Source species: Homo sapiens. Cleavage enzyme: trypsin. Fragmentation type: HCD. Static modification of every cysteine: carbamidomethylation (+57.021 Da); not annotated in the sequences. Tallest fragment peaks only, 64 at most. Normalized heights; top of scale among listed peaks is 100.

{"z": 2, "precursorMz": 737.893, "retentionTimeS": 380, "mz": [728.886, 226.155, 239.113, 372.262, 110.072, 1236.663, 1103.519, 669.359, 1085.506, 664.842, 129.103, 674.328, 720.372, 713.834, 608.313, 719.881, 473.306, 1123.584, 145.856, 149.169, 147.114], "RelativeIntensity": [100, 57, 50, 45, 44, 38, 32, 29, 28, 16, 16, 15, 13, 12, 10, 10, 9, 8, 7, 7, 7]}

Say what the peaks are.
y1 +K 147.114, y3 +PK 372.262, y4 +T 473.306, y9 1123.584, y10 +L 1236.663, y11^2 +T 669.359, b2 +HT 239.113, b5 +LQQ 608.313, b9 1103.519, b11^2 +PK 664.842, y1-H2O 129.103, b9-H2O 1085.506, precursor-H2O^2 728.886, PK internal 226.155, immonium H 110.072

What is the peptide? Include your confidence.
- HTLQQHQETPKK (0.99)